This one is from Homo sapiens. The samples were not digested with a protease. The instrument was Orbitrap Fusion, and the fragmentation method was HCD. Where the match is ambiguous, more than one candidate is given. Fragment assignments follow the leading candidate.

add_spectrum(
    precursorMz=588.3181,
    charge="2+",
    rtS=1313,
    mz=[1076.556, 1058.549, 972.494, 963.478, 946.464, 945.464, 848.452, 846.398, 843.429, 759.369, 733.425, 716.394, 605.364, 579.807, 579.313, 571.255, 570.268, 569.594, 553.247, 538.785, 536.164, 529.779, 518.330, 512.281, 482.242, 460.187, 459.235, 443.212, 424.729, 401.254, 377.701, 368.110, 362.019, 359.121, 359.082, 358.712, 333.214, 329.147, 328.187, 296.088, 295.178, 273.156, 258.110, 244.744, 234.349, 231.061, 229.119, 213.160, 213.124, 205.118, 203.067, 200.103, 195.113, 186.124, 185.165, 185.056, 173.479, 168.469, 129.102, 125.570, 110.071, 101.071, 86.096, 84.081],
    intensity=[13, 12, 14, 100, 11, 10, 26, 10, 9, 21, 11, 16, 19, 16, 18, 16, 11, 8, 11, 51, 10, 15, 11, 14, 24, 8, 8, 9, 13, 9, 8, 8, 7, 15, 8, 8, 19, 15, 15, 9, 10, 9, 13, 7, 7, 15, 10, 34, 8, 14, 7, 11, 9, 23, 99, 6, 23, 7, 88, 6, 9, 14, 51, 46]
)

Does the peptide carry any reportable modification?
No.

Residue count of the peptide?
Number of residues: 11.

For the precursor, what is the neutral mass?
Computed: 1174.622 Da. Method: (m/z − 1.00728) × 2.

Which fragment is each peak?
963.478 (y9); 185.165 (a2); 86.096 (imm. L/I); 538.785 (y10^2+); 84.081 (imm. K-17); 213.160 (b2); 848.452 (y8); 482.242 (y9^2+); 186.124 (int. GK); 605.364 (y6); 333.214 (y3); 579.313 (precursor-18^2+); 579.807 (precursor-17^2+); 716.394 (y7-17); 328.187 (b3); 231.061 (int. DD); 359.121 (int. DDQ); 529.779 (b10^2+); 205.118 (y2); 101.071 (imm. Q); 424.729 (y8^2+); 1076.556 (y10); 1058.549 (b10); 946.464 (y9-18 iso1); 518.330 (y5); 733.425 (y7); 229.119 (int. LD); 945.464 (y9-18); 443.212 (b4); 843.429 (b8); 401.254 (int. SGKK); 273.156 (int. SGK); 203.067 (int. DD-28)

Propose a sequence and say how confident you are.
VLDDQSGKKSV
P(correct): 0.99

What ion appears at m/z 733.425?
The annotation at m/z 733.425 is y7, which stands for the last 7 residues (QSGKKSV), charge 1+.

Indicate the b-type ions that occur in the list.
b2, b3, b4, b8 and b10.